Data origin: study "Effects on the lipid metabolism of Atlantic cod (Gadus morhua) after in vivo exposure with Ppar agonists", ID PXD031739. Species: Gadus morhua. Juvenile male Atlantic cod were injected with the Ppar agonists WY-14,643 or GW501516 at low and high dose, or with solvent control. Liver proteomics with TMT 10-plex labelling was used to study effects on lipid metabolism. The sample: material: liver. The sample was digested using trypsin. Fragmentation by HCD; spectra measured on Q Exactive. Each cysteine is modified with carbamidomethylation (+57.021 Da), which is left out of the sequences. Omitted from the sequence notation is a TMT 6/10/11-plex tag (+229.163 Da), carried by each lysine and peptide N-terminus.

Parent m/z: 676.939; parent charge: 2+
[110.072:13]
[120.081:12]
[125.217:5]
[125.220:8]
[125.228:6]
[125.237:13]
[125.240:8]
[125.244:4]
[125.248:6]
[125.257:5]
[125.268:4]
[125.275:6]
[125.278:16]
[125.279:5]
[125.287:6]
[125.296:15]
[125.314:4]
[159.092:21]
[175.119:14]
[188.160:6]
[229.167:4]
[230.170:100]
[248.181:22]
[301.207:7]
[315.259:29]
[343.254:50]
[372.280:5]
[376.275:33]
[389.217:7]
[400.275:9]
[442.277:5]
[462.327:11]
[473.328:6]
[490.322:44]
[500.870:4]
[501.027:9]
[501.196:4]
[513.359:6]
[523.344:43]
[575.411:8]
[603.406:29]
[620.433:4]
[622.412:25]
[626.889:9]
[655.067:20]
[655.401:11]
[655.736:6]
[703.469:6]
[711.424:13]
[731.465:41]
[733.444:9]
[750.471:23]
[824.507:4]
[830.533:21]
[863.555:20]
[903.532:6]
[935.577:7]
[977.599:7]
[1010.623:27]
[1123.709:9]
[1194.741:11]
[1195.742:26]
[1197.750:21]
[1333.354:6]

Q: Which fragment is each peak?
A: y1 (376.275); y2 (523.344); y3 (622.412); y4 (750.471); y5 (863.555); y6 (1010.623); b1 (343.254); b2 (490.322); b3 (603.406); b4 (731.465); b5 (830.533); b6 (977.599); y4-NH3 (733.444); a1 (315.259); a2 (462.327); a3 (575.411); a4 (703.469); FLQ internal (389.217); F immonium (120.081); whole tag (230.170)

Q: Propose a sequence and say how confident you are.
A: LFLQVFK
Confidence: almost certain, 99%
Runners-up: none in contention

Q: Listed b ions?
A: b1, b2, b3, b4, b5 and b6.

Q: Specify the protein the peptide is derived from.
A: Parvalbumin (A0A8C4Z087), residues 66 to 72; it is shared, with other genes numbering 4.